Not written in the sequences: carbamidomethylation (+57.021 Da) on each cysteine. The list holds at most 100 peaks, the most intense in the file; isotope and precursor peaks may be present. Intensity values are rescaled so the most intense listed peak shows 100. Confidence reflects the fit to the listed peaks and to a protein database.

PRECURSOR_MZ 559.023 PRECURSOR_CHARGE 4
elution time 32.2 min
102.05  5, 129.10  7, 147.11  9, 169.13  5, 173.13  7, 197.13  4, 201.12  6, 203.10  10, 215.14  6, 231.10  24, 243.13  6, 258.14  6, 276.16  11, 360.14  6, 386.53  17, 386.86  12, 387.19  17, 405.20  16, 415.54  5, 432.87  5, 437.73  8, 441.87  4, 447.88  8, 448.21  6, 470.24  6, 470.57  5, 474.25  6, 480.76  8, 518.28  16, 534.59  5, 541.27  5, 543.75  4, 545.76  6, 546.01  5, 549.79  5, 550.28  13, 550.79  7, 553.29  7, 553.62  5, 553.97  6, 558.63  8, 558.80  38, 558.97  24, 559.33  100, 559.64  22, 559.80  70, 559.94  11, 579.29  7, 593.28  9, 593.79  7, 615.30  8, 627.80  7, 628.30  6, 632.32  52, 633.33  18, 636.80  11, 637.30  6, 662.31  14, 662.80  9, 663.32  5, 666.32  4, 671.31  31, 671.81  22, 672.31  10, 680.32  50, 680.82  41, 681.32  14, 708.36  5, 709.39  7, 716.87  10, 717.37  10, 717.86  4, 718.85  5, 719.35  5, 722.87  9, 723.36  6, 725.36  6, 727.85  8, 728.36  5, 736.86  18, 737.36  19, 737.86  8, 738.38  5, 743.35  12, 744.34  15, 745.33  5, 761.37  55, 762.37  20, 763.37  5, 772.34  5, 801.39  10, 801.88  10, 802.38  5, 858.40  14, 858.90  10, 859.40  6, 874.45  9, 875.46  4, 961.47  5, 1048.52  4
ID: TEEEKEKDPVSSLENLEEK
How sure: 0.99
Explained intensity: 55%; Backbone bonds with an ion: 12 of 18; Precursor neutral mass: 2232.063 Da
Fragment annotation:
761.37  y6
632.32  y5
680.32  b12++
680.82  b12++ isotope
671.31  b12-H2O++
231.10  b2
671.81  b12-H2O++ isotope
762.37  y6 isotope
737.36  b13++ isotope
736.86  b13++
633.33  y5 isotope
387.19  y3-H2O
405.20  y3
518.28  y4
744.34  y6-NH3
681.32  b12++ 2nd isotope
858.40  b15++
276.16  y2
636.80  b11++
801.39  b14++
203.10  y3++
858.90  b15++ isotope
672.31  b12-H2O++ 2nd isotope
593.28  b10++
874.45  y7
147.11  y1
737.86  b13++ 2nd isotope
437.73  y7++
727.85  b13-H2O++
615.30  y5-NH3
129.10  y1-H2O
627.80  b11-H2O++
593.79  b10++ isotope
173.13  int SL-CO
637.30  b11++ isotope
243.13  int LE
201.12  int SL
258.14  y2-H2O
360.14  b3
215.14  int LE-CO
859.40  b15++ 2nd isotope
628.30  b11-H2O++ isotope
961.47  y8
728.36  b13-H2O++ isotope
102.05  Imm-E
534.59  b14+++
763.37  y6 2nd isotope
169.13  int PV-CO
1048.52  y9
875.46  y7 isotope
197.13  int PV
543.75  b9++

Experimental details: The sample: run type: standard. Acquired with HCD fragmentation. Sample: chemically synthesised peptides.